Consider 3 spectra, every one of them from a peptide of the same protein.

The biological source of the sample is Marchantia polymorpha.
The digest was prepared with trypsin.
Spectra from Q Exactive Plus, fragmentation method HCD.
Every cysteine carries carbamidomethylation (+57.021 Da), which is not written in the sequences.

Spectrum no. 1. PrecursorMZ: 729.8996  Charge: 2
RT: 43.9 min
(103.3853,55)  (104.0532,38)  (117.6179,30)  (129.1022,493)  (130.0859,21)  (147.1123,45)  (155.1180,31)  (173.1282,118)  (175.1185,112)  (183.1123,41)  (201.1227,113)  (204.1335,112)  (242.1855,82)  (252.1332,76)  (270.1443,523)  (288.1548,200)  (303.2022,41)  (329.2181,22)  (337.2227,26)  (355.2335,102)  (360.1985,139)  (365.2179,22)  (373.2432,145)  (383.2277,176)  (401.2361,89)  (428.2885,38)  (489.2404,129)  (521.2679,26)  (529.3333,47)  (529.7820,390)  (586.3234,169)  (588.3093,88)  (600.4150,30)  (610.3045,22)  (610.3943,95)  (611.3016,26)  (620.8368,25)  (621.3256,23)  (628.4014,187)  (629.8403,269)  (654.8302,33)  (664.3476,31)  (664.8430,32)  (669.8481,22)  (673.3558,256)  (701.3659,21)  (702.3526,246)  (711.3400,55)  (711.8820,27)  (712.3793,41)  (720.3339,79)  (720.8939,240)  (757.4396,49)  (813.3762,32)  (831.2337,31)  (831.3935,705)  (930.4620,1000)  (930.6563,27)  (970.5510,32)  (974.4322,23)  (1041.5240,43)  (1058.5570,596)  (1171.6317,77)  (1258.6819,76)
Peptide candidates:
* LSSIKVENVEANR, probability 99%
Assignments: 173.1282: a2 | 175.1185: y1 | 183.1123: b2-H2O | 201.1227: b2 | 242.1855: internal IK | 270.1443: b3-H2O | 288.1548: b3 | 329.2181: internal SIK | 360.1985: y3 | 373.2432: a4 | 383.2277: b4-H2O | 401.2361: b4 | 428.2885: internal SIKV | 489.2404: y4 | 521.2679: y9-NH3²⁺ | 529.3333: b5 | 529.7820: y9²⁺ | 586.3234: y10²⁺ | 588.3093: y5 | 610.3943: b6-H2O | 620.8368: y11-H2O²⁺ | 621.3256: y11-NH3²⁺ | 628.4014: b6 | 629.8403: y11²⁺ | 664.3476: y12-H2O²⁺ | 664.8430: y12-NH3²⁺ | 673.3558: y12²⁺ | 702.3526: y6 | 720.8939: precursor-H2O²⁺ | 757.4396: b7 | 813.3762: y7-H2O | 831.3935: y7 | 930.4620: y8 | 970.5510: b9 | 1041.5240: y9-NH3 | 1058.5570: y9 | 1171.6317: y10 | 1258.6819: y11

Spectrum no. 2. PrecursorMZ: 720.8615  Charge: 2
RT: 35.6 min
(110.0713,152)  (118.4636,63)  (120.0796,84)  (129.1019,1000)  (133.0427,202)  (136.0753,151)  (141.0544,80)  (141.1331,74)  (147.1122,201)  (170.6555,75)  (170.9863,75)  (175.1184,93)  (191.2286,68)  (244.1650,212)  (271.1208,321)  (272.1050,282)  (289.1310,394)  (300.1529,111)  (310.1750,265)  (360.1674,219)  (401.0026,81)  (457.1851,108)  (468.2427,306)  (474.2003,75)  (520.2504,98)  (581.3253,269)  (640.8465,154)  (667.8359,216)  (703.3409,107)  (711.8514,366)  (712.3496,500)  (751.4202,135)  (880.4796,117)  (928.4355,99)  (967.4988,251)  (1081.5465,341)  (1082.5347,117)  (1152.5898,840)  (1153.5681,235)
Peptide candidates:
* CKANSEAVLGTYK, probability 99%
Assignments: 129.1019: y1-H2O | 133.0427: a1 | 136.0753: Y immonium | 147.1122: y1 | 271.1208: b2-H2O | 272.1050: b2-NH3 | 289.1310: b2 | 300.1529: internal EAV | 310.1750: y2 | 360.1674: b3 | 457.1851: b4-NH3 | 468.2427: y4 | 581.3253: y5 | 640.8465: y12²⁺ | 711.8514: precursor-H2O²⁺ | 712.3496: precursor-NH3²⁺ | 880.4796: y8 | 967.4988: y9 | 1081.5465: y10 | 1152.5898: y11

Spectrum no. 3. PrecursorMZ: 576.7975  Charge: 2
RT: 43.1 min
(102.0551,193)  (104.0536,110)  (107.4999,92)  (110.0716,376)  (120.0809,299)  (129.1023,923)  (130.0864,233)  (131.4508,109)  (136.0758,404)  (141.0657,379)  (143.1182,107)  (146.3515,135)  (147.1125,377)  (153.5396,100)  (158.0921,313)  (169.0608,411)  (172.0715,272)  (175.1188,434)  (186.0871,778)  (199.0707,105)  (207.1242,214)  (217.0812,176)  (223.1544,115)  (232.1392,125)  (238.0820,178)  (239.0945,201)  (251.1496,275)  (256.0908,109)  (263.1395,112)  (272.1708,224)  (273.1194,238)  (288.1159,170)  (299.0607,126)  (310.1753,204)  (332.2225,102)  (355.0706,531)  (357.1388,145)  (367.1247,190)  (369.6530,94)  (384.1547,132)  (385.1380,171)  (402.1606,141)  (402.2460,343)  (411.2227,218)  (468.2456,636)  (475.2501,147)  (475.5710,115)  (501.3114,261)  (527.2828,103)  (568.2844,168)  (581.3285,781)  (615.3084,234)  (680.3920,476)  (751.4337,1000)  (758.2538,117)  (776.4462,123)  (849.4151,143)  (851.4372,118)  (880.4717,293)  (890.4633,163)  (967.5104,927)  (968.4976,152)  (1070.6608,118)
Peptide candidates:
* ANSEAVLGTYK, probability 99%
Assignments: 102.0551: E immonium | 129.1023: y1-H2O | 130.0864: y1-NH3 | 136.0758: Y immonium | 147.1125: y1 | 158.0921: a2 | 169.0608: b2-NH3 | 186.0871: b2 | 199.0707: internal SE-H2O | 217.0812: internal SE | 256.0908: b3-NH3 | 273.1194: b3 | 288.1159: internal SEA | 310.1753: y2 | 384.1547: b4-H2O | 385.1380: b4-NH3 | 402.1606: b4 | 411.2227: y3 | 468.2456: y4 | 475.2501: y9-H2O²⁺ | 568.2844: precursor-NH3²⁺ | 581.3285: y5 | 680.3920: y6 | 751.4337: y7 | 880.4717: y8 | 967.5104: y9

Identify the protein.
Fructose-bisphosphate aldolase (AXG93_4324s1250, A0A176VZW8).

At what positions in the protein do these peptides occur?
LSSIKVENVEANR (40-52), CKANSEAVLGTYK (326-338), ANSEAVLGTYK (328-338).

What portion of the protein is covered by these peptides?
Of the 367 residues in the protein, the peptides cover 26, or 7%.